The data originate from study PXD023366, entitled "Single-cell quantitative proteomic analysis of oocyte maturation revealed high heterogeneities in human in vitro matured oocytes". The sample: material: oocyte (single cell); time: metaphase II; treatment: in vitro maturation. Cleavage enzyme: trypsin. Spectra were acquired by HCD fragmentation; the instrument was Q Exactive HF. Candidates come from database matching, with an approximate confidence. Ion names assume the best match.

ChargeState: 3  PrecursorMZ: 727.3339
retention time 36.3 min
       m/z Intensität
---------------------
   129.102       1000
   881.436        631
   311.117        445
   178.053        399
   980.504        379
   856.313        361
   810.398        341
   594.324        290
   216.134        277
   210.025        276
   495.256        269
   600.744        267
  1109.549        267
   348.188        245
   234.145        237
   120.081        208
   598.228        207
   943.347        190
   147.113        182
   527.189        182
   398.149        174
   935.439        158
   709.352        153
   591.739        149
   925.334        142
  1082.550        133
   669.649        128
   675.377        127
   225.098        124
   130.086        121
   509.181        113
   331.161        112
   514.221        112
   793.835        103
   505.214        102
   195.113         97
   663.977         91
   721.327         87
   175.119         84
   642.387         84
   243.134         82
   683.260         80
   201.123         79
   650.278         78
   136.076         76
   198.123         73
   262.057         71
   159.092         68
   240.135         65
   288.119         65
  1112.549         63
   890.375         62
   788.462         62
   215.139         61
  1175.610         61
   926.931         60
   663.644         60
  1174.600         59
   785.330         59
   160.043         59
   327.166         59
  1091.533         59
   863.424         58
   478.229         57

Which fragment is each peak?
y1 +K 147.113, y2 +S 234.145, y3 +N 348.188, y4 +F 495.256, y5 +V 594.324, y6 +D 709.352, y7 +T 810.398, y8 +A 881.436, y9 +V 980.504, y10 +E 1109.549, y17++ 935.439, y18+++ +H 669.649, b2 +(ac)-MH 311.117, b3 +S 398.149, b4 +E 527.189, b5 +A 598.228, b7 +EE 856.313, b8 +S 943.347, b10++ +KE 600.744, b11++ +V 650.278, b14++ +ATD 793.835, y1-H2O 129.102, y1-NH3 130.086, y2-H2O 216.134, y3-NH3 331.161, y4-NH3 478.229, y8-H2O 863.424, y10-H2O 1091.533, y17-NH3++ 926.931, b4-H2O 509.181, b8-H2O 925.334, b10-H2O++ 591.739, precursor-H2O+++ 721.327, int HS 225.098, int SEA 288.119, imm(F) 120.081

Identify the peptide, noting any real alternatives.
(ac)-MHSEAEESKEVATDVFNSK
Confidence: confident